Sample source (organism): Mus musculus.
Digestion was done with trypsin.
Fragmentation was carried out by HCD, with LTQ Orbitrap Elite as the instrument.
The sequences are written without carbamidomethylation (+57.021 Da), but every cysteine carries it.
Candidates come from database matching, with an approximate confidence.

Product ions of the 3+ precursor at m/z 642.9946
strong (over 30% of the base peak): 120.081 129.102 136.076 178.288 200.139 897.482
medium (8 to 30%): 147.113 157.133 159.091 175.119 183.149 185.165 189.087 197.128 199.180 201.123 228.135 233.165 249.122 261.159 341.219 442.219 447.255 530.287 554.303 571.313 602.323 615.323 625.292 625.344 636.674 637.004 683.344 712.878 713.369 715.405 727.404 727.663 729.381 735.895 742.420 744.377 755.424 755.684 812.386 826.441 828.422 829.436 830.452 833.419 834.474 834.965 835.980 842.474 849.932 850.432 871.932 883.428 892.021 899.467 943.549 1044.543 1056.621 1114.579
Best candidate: ALGDRLAEAFAEELHER
Match probability: 0.99
PTMs: none | Elemental formula: C83H131N25O28 | Precursor error: +1.3 ppm | Matched intensity: 25% | Cleavages seen: 8 of 16 | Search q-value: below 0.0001 | Stretches of unproven order: A1-L2, G3-E8, L14-E16
Fragment ions: {"F immonium": 120.081, "a2": 157.133, "y1": 175.119, "y7^2": 442.219, "y4": 554.303, "y5": 683.344, "y6": 812.386, "b8": 826.441, "y15^2": 871.932, "y7": 883.428, "b9": 897.482, "b10": 1044.543}